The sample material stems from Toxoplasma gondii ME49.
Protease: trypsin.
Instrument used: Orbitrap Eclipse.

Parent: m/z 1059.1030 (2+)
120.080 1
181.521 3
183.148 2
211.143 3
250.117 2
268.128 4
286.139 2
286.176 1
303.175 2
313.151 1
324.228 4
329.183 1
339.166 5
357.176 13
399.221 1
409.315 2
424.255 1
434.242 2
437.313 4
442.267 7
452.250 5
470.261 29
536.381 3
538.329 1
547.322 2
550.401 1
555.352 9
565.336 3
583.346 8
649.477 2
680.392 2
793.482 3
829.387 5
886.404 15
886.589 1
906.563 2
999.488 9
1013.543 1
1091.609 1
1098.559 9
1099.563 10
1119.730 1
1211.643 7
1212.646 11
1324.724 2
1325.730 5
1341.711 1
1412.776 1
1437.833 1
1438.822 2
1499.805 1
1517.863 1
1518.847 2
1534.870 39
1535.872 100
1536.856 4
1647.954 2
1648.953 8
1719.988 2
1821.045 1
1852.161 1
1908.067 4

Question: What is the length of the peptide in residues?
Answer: 21 residues long.

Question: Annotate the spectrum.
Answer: 1534.870 [y(15)], 470.261 [b(5)], 886.404 [y(9)], 357.176 [int(PSTA)], 1212.646 [y(12) M+1], 1099.563 [y(11) M+1], 555.352 [a(6)], 999.488 [y(10)], 1098.559 [y(11)], 583.346 [b(6)], 442.267 [a(5)], 1211.643 [y(12)], 452.250 [b(5)-H2O], 829.387 [y(8)], 268.128 [int(PST-H2O)], 324.228 [int(IPL)], 437.313 [int(IPLL)], 211.143 [b(2)], 536.381 [int(PLLIV)], 565.336 [b(6)-H2O], 793.482 [b(8)], 1324.724 [y(13)], 906.563 [b(9)], 183.148 [a(2)], 1647.954 [y(16)], 286.139 [int(PST)], 303.175 [y(3)], 680.392 [b(7)], 399.221 [b(4)], 1437.833 [y(14)], 286.176 [int(TAI)]

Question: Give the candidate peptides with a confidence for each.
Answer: IPSTAIPLLIVIGPNGEEAGR
Reliability: 99%

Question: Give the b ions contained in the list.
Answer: b2, b4, b5, b6, b7, b8 and b9.